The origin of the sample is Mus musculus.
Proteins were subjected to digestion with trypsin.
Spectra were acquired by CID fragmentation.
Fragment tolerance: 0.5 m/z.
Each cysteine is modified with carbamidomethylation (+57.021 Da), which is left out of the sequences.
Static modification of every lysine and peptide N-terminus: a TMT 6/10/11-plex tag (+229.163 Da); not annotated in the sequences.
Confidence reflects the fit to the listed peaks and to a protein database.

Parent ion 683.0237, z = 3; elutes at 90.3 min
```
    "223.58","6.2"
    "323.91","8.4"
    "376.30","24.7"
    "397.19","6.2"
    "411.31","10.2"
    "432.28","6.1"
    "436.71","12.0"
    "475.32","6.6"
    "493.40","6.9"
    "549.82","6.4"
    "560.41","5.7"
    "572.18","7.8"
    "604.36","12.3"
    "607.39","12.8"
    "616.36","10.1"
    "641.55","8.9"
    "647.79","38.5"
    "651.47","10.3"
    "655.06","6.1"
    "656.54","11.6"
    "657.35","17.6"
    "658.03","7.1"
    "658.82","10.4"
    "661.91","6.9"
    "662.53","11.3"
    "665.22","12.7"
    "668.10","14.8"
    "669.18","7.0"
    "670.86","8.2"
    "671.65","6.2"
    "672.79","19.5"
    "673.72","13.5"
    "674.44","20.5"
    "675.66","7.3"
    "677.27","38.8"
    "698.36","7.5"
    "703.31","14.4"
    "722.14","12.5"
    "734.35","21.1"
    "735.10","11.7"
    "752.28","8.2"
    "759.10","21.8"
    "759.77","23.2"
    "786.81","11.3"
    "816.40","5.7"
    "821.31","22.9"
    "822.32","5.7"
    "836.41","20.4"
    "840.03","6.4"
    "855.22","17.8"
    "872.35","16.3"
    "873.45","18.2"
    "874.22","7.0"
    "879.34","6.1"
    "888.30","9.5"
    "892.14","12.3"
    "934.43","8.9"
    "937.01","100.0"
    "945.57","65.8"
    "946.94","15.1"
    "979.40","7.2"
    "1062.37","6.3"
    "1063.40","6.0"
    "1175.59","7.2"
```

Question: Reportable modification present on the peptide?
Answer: None to report.

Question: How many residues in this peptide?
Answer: It contains 15 residues.

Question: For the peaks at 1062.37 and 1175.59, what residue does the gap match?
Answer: The gap is 113.22, which matches leucine or isoleucine (L/I), residue mass 113.08.

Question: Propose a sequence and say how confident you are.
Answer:
1. AMQNFLQLPEAERDR - 99%

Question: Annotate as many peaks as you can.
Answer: b14^2 (937.01); p-H2O^3 (677.27); b5 (821.31); b4 (674.44); b4-NH3 (657.35); y7 (872.35); y7^2 (436.71); b5^2 (411.31); b6 (934.43); y5^2 (323.91); b8 (1175.59); y8^2 (493.40); b7 (1062.37); y3^2 (223.58); b2 (432.28); b13^2 (879.34); b3 (560.41); b5+i (822.32)